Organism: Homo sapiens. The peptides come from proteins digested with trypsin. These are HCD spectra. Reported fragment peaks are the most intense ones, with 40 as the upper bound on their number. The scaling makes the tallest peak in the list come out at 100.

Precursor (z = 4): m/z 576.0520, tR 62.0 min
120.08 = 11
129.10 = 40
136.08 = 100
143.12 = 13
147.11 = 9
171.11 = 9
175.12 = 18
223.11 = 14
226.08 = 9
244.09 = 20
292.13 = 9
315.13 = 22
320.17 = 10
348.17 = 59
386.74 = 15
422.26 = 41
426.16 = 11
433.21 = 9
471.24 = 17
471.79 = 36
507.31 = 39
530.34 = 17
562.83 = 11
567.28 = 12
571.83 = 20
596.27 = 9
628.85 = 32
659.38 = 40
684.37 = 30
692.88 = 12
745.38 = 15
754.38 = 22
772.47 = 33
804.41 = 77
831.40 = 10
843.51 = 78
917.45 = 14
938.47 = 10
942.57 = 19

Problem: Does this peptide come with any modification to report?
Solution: The answer is no.

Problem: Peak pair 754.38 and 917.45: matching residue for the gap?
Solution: Measured gap 163.07 versus residue mass 163.06: a match to tyrosine (Y).

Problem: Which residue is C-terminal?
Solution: R, arginine.

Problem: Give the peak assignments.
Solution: imm Y at 136.08 | y7 at 843.51 | y7^2 at 422.26 | y5 at 659.38 | y9^2 at 507.31 | y8^2 at 471.79 | y6 at 772.47 | y11^2 at 628.85 | y12-NH3^2 at 684.37 | b6 at 754.38 | internal NEA at 315.13 | internal NE at 244.09 | y10^2 at 571.83 | y8 at 942.57 | y1 at 175.12 | y4 at 530.34 | y6^2 at 386.74 | b7 at 917.45 | internal AV-CO at 143.12 | y12^2 at 692.88 | y10-H2O^2 at 562.83 | imm F at 120.08 | internal NE-H2O at 226.08 | internal YQ at 292.13 | internal AV at 171.11

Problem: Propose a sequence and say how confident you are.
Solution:
- VKEFYSYQNEAVAIENIKR - 0.98

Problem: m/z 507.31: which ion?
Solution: m/z 507.31 is y9^2: the last 9 residues (AVAIENIKR), charge 2+.

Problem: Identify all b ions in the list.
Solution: b6 and b7.

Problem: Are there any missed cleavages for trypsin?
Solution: Cleavage did not occur after K2 and K18; the total is 2.